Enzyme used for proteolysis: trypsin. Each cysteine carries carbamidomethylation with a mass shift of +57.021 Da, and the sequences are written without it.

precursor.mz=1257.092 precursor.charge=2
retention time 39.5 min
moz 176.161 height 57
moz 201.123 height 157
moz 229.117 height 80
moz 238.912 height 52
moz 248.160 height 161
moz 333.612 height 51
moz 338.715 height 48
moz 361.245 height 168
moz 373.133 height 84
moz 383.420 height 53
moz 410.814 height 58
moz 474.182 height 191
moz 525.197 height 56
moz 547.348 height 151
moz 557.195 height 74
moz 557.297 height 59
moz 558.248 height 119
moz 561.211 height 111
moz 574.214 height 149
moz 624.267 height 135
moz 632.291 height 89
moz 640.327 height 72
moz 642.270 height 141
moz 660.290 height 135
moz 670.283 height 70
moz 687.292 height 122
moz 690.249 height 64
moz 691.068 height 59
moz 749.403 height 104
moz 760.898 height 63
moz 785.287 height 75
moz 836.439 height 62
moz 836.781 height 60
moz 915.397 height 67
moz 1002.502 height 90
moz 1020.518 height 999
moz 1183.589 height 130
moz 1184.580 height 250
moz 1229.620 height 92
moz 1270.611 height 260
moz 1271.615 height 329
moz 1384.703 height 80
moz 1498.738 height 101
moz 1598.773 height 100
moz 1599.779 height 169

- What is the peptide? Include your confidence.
  DISNQEDITNISYPSSSDSVLTK
ID confidence: confident, 99%

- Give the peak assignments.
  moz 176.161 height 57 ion none
moz 201.123 height 157 ion a(2)
moz 229.117 height 80 ion b(2)
moz 238.912 height 52 ion none
moz 248.160 height 161 ion y(2)
moz 333.612 height 51 ion none
moz 338.715 height 48 ion none
moz 361.245 height 168 ion y(3)
moz 373.133 height 84 ion int. QED
moz 383.420 height 53 ion none
moz 410.814 height 58 ion none
moz 474.182 height 191 ion int. PSSSD
moz 525.197 height 56 ion none
moz 547.348 height 151 ion y(5)
moz 557.195 height 74 ion none
moz 557.297 height 59 ion none
moz 558.248 height 119 ion b(5)
moz 561.211 height 111 ion int. PSSSDS
moz 574.214 height 149 ion none
moz 624.267 height 135 ion none
moz 632.291 height 89 ion none
moz 640.327 height 72 ion none
moz 642.270 height 141 ion none
moz 660.290 height 135 ion none
moz 670.283 height 70 ion none
moz 687.292 height 122 ion b(6)
moz 690.249 height 64 ion none
moz 691.068 height 59 ion none
moz 749.403 height 104 ion y(7)
moz 760.898 height 63 ion none
moz 785.287 height 75 ion b(7)-NH3
moz 836.439 height 62 ion y(8)
moz 836.781 height 60 ion none
moz 915.397 height 67 ion b(8)
moz 1002.502 height 90 ion y(10)-H2O
moz 1020.518 height 999 ion y(10)
moz 1183.589 height 130 ion y(11)
moz 1184.580 height 250 ion none
moz 1229.620 height 92 ion none
moz 1270.611 height 260 ion y(12)
moz 1271.615 height 329 ion y(12) isotope
moz 1384.703 height 80 ion none
moz 1498.738 height 101 ion none
moz 1598.773 height 100 ion y(15)
moz 1599.779 height 169 ion y(15) isotope

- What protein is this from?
  Small ribosomal subunit protein uS11m (MRPS18, P42847), residues 37 to 59.

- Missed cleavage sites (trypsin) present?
  No missed cleavages.